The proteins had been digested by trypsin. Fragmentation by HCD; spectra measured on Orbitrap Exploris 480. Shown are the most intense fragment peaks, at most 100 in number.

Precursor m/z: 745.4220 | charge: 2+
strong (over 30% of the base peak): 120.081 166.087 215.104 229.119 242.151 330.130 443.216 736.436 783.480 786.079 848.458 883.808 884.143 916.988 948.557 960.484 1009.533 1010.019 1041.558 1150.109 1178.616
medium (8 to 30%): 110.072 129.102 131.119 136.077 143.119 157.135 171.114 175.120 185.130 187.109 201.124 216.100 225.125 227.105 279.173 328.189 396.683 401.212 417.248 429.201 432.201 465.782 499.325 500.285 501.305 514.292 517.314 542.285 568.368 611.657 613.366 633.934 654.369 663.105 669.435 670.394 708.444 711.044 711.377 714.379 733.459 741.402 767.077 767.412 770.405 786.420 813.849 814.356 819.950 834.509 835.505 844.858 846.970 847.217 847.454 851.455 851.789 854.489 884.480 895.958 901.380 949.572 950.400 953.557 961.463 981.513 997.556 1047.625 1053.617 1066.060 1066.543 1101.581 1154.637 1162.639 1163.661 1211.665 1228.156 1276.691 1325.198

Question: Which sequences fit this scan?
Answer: IDVDVNTGKVIGLF [firm]

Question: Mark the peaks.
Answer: 120.08: Imm-F | 166.09: y1 | 201.12: a2 | 229.12: b2 | 279.17: y2 | 328.19: b3 | 330.13: internal DVD | 429.20: internal DVDV | 443.22: b4 | 465.78: y9-H2O²⁺ | 514.29: a5 | 542.29: b5 | 654.37: b13-NH3²⁺ | 733.46: y7 | 834.51: y8 | 948.56: y9 | 1041.56: b10 | 1047.63: y10 | 1154.64: b11 | 1162.64: y11 | 1211.67: b12

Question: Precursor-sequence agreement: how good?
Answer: Calculated m/z: 745.4167; error: +7.1 ppm.